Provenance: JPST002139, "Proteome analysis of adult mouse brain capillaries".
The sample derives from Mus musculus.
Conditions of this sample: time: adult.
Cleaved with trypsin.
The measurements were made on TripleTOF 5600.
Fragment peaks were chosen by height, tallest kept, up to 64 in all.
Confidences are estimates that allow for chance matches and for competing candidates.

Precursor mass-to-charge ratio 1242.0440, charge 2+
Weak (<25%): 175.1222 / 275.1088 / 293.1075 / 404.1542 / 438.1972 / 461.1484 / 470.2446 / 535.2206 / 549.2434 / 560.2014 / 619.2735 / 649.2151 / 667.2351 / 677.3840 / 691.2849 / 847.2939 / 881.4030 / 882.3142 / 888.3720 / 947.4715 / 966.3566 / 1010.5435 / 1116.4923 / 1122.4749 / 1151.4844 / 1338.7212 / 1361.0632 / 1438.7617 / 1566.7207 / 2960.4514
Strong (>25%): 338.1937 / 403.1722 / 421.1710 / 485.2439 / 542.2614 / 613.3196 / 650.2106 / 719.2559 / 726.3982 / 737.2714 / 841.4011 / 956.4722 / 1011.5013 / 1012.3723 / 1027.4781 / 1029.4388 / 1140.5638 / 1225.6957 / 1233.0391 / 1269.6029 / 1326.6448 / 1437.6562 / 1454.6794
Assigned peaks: y(1)+ 175.1222, y(3)+ 485.2439, y(4)+ 542.2614, y(5)+ 613.3196, y(6)+ 726.3982, y(7)+ 841.4011, y(9)+ 1027.4781, y(10)+ 1140.5638, y(11)+ 1269.6029, y(12)+ 1326.6448, y(13)+ 1454.6794, b(3)+ 421.1710, b(5)+ 667.2351, b(7)+ 882.3142, y(13)-NH3+ 1437.6562, b(5)-H2O+ 649.2151, b(5)-NH3+ 650.2106, b(8)-NH3+ 1012.3723, parent-H2O++ 1233.0391
Suggested sequence: QYEMDSQFQGELADDLAGFYR, 0.99
Precursor error: -0.5 ppm | Matched intensity: 55% | Backbone bonds with an ion: 14 of 20 | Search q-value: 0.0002 | From protein: Aminopeptidase N (Anpep, P97449) | Residues: 175-195 | Protein's organism: Mus musculus | Neutral mass: 2482.073 Da